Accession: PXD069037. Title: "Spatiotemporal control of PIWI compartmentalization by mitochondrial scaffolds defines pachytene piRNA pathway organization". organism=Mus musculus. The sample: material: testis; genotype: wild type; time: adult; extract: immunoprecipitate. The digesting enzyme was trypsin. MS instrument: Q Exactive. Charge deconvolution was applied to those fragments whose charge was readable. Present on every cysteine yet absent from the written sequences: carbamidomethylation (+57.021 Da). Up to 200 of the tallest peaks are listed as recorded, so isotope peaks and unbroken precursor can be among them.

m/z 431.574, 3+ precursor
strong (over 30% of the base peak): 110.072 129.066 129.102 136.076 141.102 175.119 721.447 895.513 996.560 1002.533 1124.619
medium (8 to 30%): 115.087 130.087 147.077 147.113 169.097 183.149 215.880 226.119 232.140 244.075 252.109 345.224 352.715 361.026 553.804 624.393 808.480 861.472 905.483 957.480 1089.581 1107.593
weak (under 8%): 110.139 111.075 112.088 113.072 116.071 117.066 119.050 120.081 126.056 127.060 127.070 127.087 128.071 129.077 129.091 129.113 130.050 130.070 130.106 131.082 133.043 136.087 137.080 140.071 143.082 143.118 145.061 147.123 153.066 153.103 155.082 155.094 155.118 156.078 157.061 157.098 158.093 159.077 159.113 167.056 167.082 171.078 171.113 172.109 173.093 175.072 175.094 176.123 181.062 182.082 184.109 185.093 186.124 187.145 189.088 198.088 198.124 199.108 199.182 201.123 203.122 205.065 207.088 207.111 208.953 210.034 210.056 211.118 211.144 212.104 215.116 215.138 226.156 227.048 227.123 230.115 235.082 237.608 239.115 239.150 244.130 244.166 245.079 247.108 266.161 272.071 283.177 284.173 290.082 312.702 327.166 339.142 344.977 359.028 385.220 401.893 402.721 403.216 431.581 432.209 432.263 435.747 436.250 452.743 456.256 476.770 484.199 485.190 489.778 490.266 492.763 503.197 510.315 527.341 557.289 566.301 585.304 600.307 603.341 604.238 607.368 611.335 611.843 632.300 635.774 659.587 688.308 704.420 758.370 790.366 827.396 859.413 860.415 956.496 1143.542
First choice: APQTSSPPPVRR - 99%
Modified residues: none | Elemental formula: C55H93N19O17 | Monoisotopic mass: 1291.6997 Da | Matched intensity: 30% | Backbone bonds with an ion: 9 of 11 | Observed mass: 1291.700 Da | Residues the ladder does not order: P9-R11
Explained peaks: 175.119 y1, 527.341 y4, 624.393 y5, 312.702 y5(2+), 721.447 y6, 808.480 y7, 895.513 y8, 996.560 y9, 1124.619 y10, 611.335 y11(2+), 169.097 b2, 158.093 y1-NH3, 510.315 y4-NH3, 607.368 y5-NH3, 704.420 y6-NH3, 352.715 y6-NH3(2+), 489.778 y9-H2O(2+), 490.266 y9-NH3(2+), 1107.593 y10-NH3, 553.804 y10-H2O(2+), 141.102 a2, 327.166 int. PQT, 112.088 imm R-NH3, 129.113 imm R, 176.123 y1 13C